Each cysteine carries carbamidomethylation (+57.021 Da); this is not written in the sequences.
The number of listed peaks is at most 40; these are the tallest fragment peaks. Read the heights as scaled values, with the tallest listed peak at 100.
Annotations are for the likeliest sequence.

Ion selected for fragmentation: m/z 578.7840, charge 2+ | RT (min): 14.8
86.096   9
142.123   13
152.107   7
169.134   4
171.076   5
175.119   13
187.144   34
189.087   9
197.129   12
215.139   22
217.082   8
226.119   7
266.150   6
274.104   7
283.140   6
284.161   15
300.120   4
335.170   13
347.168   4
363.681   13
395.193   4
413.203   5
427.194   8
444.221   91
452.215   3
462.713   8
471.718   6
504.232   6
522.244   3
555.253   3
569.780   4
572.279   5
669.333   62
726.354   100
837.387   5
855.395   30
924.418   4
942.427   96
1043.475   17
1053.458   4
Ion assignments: 726.354 [y7], 942.427 [y9], 444.221 [y4], 669.333 [y6], 187.144 [a2], 855.395 [y8], 215.139 [b2], 1043.475 [y10], 284.161 [b3-H2O], 363.681 [y7++], 175.119 [y1], 335.170 [y6++], 197.129 [b2-H2O], 189.087 [internal TS], 86.096 [imm(L/I)], 462.713 [y9-H2O++], 217.082 [internal SE], 427.194 [y4-NH3], 226.119 [internal PQ], 274.104 [internal SEG], 471.718 [y9++], 283.140 [internal GPQ], 572.279 [y5], 171.076 [internal TS-H2O], 413.203 [b4-H2O], 837.387 [y8-H2O], 924.418 [y9-H2O], 569.780 [precursor-H2O++], 347.168 [y3], 555.253 [y5-NH3], 522.244 [y10++]
Candidate sequences:
1. LTSEGPQPGDR, 99%
Chemical formula: C47H77N15O19; Monoisotopic mass: 1155.5520 Da; Precursor error: +1.2 ppm; Cleavages seen: 9 of 10; Protein: ALBINO3-like protein 1 (KIW84_052808, A0A9D4WQV0); Location: 390-400; Taxon: Pisum sativum; Precursor neutral mass: 1155.553 Da

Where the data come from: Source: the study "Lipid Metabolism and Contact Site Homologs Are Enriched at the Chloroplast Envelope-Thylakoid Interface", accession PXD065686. Sample origin: Lathyrus oleraceus. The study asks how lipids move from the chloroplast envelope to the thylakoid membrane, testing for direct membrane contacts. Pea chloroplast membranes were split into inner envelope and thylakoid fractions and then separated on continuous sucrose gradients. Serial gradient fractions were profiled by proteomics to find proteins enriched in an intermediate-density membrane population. Recorded for this sample: material: chloroplast membrane fraction; extract: sucrose gradient membrane fraction, in-gel tryptic digest. Digestion enzyme: trypsin. MS/MS acquired on Orbitrap Eclipse.